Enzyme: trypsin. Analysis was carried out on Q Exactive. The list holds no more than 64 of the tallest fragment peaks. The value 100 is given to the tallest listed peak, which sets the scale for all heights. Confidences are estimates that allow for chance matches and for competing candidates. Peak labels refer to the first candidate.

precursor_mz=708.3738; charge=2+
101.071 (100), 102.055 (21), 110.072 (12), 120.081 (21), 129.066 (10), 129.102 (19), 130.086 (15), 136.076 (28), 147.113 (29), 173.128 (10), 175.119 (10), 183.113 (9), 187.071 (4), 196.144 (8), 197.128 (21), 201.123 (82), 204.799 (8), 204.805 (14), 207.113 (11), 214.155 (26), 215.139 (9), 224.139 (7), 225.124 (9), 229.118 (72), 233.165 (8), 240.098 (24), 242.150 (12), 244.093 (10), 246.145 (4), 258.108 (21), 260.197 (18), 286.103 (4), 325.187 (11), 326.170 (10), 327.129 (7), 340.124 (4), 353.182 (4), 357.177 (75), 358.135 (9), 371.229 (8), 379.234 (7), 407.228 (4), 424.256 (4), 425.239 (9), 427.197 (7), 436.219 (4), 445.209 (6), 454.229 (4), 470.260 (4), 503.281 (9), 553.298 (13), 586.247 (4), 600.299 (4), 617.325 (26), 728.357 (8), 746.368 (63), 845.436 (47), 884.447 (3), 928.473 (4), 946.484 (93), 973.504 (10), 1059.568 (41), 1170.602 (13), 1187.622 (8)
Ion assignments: 147.113: y1, 260.197: y2, 503.281: y4, 617.325: y5, 746.368: y6, 845.436: y7, 946.484: y8, 1059.568: y9, 1187.622: y10, 229.118: b2, 357.177: b3, 470.260: b4, 129.102: y1-H2O, 130.086: y1-NH3, 371.229: y3-H2O, 600.299: y5-NH3, 728.357: y6-H2O, 928.473: y8-H2O, 1170.602: y10-NH3, 553.298: b5-H2O, 201.123: a2, 197.128: int LT-H2O, 214.155: int QL-CO, 215.139: int LT, 240.098: int EQ-H2O, 242.150: int QL, 244.093: int EN, 258.108: int EQ, 340.124: int ENN-H2O, 358.135: int ENN, 101.071: imm Q, 102.055: imm E
Best match: VEQLTVENNELK, probability 0.99
Modifications: none; Formula: C60H102N16O23; Calculated mass: 1414.7304 Da; Backbone bonds with an ion: 9 of 11